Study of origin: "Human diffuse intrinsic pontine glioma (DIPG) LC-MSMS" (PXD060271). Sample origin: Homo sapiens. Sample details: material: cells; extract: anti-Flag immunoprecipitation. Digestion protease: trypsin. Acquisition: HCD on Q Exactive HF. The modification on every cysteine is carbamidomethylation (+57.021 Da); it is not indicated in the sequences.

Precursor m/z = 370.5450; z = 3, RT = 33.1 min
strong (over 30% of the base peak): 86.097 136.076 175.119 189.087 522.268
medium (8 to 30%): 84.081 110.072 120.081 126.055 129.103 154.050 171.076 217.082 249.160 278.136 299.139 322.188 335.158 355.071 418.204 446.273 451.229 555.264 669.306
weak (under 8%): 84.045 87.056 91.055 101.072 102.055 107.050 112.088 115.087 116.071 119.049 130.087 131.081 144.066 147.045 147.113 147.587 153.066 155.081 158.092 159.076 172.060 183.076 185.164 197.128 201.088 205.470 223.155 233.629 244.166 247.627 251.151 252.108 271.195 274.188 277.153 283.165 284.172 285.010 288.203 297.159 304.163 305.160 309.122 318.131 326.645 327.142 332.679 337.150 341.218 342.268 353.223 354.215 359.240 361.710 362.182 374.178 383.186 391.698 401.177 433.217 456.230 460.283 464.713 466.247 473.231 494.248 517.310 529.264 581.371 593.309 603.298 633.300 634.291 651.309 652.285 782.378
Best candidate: HRAEVASALR
Probability: 0.99
Alternatives: none
Modified residues: none; Error: +2.7 ppm; Share of listed intensity explained: 21%; Protein's organism: Homo sapiens; Neutral mass: 1108.613 Da; Residues whose order the peaks leave open: H1-R2, A3-E4
Fragment matches: 175.119: y_1; 288.203: y_2; 359.240: y_3; 446.273: y_4; 517.310: y_5; 147.587: b_2 2+; 494.248: b_4; 247.627: b_4 2+; 593.309: b_5; 297.159: b_5 2+; 332.679: b_6 2+; 158.092: y_1-NH3; 84.045: imm(E-H2O); 86.097: imm(L/I); 102.055: imm(E); 110.072: imm(H); 112.088: imm(R-NH3)